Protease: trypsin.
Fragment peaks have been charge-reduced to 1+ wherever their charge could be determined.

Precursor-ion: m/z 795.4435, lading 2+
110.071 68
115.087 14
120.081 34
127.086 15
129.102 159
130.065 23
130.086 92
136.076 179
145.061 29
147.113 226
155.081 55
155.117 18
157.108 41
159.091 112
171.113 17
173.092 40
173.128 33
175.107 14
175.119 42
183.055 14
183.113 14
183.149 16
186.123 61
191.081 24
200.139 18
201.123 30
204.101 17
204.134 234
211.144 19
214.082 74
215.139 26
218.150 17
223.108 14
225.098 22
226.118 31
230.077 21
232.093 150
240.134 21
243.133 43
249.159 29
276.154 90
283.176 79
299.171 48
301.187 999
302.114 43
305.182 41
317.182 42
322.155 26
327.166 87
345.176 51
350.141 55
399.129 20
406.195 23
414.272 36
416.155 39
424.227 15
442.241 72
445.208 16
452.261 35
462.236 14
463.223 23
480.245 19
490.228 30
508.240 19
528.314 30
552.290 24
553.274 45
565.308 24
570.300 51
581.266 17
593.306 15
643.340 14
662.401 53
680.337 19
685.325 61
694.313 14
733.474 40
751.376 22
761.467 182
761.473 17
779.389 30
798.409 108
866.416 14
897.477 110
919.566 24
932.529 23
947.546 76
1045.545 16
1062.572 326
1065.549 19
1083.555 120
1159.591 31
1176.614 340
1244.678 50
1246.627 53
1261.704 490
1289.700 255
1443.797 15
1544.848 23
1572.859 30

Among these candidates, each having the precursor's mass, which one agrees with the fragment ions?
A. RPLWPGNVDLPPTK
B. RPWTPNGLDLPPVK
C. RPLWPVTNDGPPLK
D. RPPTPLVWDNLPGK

Selected: D, RPPTPLVWDNLPGK.

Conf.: 99%
Annotated peaks:
ion	m/z
internal PG-CO	127.086
y1-H2O	129.102
y1-NH3	130.086
y1	147.113
internal PG	155.081
imm W	159.091
internal PL-CO	183.149
y2-H2O	186.123
y2	204.134
internal PL	211.144
internal DN	230.077
y3-H2O	283.176
y3	301.187
internal WD	302.114
y4	414.272
internal WDN	416.155
b4	452.261
y5	528.314
y6	643.340
b6	662.401
a7	733.474
b7	761.467
b8	947.546
b9-NH3	1045.545
b9	1062.572
b10-NH3	1159.591
b10	1176.614
a11	1261.704
b11	1289.700